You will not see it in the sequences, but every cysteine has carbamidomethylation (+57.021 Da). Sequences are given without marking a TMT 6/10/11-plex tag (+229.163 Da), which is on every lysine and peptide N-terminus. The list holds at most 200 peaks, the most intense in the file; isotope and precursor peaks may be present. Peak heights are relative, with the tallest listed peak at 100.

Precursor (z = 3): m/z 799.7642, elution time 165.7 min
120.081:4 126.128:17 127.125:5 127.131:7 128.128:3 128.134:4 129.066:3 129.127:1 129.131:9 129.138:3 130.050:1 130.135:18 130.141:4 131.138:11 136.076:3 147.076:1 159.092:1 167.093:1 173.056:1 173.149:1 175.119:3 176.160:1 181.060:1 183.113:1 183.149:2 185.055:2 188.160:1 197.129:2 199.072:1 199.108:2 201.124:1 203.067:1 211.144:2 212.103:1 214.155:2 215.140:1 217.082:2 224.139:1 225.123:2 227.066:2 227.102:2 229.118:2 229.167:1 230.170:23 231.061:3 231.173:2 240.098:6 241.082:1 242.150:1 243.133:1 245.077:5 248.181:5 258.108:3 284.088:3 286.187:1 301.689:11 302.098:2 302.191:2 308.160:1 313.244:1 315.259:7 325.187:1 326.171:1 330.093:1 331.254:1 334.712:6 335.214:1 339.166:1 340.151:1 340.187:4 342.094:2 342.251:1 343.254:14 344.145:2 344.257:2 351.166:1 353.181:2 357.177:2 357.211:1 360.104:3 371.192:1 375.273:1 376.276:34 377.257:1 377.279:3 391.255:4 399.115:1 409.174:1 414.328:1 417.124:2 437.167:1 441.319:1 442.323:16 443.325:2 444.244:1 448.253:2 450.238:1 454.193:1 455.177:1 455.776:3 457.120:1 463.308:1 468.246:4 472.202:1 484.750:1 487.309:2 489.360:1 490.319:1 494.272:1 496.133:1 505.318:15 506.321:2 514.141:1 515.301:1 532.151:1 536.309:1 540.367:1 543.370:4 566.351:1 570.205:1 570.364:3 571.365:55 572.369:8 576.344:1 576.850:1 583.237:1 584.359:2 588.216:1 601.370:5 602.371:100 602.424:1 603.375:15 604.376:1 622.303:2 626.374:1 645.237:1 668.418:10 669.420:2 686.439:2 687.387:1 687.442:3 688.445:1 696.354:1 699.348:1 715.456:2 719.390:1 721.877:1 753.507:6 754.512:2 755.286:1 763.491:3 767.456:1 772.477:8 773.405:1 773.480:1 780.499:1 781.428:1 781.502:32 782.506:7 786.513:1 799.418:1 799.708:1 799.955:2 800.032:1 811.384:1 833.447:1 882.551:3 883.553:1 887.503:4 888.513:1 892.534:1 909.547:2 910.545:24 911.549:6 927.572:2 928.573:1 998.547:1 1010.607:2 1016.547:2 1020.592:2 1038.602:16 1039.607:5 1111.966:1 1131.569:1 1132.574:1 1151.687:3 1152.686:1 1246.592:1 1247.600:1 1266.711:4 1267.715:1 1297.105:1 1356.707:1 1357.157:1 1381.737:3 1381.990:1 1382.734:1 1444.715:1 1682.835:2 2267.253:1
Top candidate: IVEPLEQLDDEDGLPEK
Probability: 99%
Alternative assignments: nothing close
Modifications: only the fixed ones; Calculated monoisotopic mass: 2396.2728 Da; Error: -0.9 ppm; Cleavages seen: 16 of 16; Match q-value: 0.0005; Protein match: Splicing factor, proline- and glutamine-rich (SFPQ, P23246); Residues: 446-462; Taxon: Homo sapiens; Observed mass: 2396.271 Da; Specificity: one end was not made by the enzyme; Stretches of unproven order: none
Interpreted peaks:
tag reporter	126.128
tag reporter	127.125
tag reporter	127.131
tag reporter	128.128
tag reporter	128.134
tag reporter	129.127
tag reporter	129.131
tag reporter	129.138
tag reporter	130.135
tag reporter	130.141
tag reporter	131.138
int. DG	173.056
int. PL-CO	183.149
int. EP-CO	199.108
int. VE-CO	201.124
int. DD-CO	203.067
int. PL	211.144
int. QL-CO	214.155
int. LE-CO	215.140
int. DE-CO	217.082
int. LE-H2O	225.123
int. DE-H2O	227.066
int. EP	227.102
int. VE	229.118
whole tag	230.170
int. DD	231.061
whole tag iso1	231.173
int. EQ-H2O	240.098
int. QL	242.150
int. LE	243.133
int. DE	245.077
int. EQ	258.108
int. EDG-H2O	284.088
y(3) 2+	301.689
int. EDG	302.098
y(3) 2+ iso1	302.191
int. VEP-H2O	308.160
a(1)	315.259
int. VEP	326.171
int. EPL	340.187
int. DDE-H2O	342.094
b(1)	343.254
int. LDD	344.145
b(1) iso1	344.257
int. LEQ-H2O	353.181
int. QLD	357.177
int. DDE	360.104
int. LEQ	371.192
y(1)	376.276
y(1) iso1	377.279
a(2)	414.328
int. DEDG	417.124
b(2)	442.323
b(2) iso1	443.325
int. PLEQ	468.246
int. QLDD	472.202
y(2)-H2O	487.309
y(2)	505.318
y(2) iso1	506.321
a(3)	543.370
b(3)	571.365
b(3) iso1	572.369
y(3)-H2O	584.359
y(3)	602.371
y(3) iso1	603.375
y(3) iso2	604.376
b(4)	668.418
b(4) iso1	669.420
int. PLEQLD	696.354
y(4)	715.456
a(5)	753.507
a(5) iso1	754.512
b(5)-H2O	763.491
y(5)	772.477
y(5) iso1	773.480
b(5)	781.502
b(5) iso1	782.506
a(6)	882.551
a(6) iso1	883.553
y(6)	887.503
y(6) iso1	888.513
b(6)-H2O	892.534
b(6)	910.545
b(6) iso1	911.549
a(7)	1010.607
y(7)	1016.547
b(7)-H2O	1020.592
b(7)	1038.602
b(7) iso1	1039.607
y(8)	1131.569
y(8) iso1	1132.574
b(8)	1151.687
b(8) iso1	1152.686
y(9)	1246.592
y(9) iso1	1247.600
b(9)	1266.711
b(9) iso1	1267.715
b(10)	1381.737
b(10) iso1	1382.734
b(13)	1682.835

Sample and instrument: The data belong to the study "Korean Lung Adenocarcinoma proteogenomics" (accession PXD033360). Organism of origin: Homo sapiens. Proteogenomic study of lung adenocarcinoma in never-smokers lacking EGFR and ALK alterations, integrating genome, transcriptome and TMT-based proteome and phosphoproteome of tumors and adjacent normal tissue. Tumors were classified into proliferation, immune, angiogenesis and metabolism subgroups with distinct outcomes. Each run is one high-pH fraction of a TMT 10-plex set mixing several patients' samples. Conditions of this sample: material: lung tissue; clinical group: never-smoker lung adenocarcinoma without EGFR or ALK alteration; extract: tryptic peptides, high-pH reversed-phase fraction, global proteome; fraction: 13. The enzyme used for digestion was trypsin. MS/MS on Q Exactive, fragmentation by HCD.